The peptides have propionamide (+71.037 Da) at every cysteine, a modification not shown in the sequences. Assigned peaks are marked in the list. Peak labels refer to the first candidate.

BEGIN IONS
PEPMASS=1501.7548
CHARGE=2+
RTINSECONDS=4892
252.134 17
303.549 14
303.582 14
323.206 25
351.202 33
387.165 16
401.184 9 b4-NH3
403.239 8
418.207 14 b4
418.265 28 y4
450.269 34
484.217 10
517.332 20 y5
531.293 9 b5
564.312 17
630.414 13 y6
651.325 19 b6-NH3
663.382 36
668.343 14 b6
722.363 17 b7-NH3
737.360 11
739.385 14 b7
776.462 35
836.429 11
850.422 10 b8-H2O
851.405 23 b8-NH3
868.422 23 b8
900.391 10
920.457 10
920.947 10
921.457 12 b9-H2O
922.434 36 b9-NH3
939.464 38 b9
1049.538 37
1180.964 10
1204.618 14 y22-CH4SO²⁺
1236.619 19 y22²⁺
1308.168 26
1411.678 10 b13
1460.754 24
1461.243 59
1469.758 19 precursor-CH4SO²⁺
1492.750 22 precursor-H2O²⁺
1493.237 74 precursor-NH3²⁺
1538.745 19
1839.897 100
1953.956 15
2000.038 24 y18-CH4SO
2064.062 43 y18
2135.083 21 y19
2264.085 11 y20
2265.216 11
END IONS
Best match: QFAAIHAEAPEFVEM[+15.9949]SVEQEILVTGIK
Confidence: probable
Mods: oxidation on M15
Molecular formula: C135H212N32O43S
Monoisotopic mass: 3001.5107 Da
Error: -5.2 ppm
Explained intensity: 48%
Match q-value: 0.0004
From protein: ATP synthase F(1) complex catalytic subunit beta, mitochondrial (ATP5F1B, P00829)
Protein's organism: Bos taurus
Neutral mass: 3001.495 Da
Order not shown by the fragments: Q1-A4, P10-V13, E14-I21, T24-K27

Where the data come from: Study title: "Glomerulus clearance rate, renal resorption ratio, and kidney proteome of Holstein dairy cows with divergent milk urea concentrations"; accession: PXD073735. Species of origin: Bos taurus. Digestion protease: trypsin. Spectra were acquired on Q Exactive HF.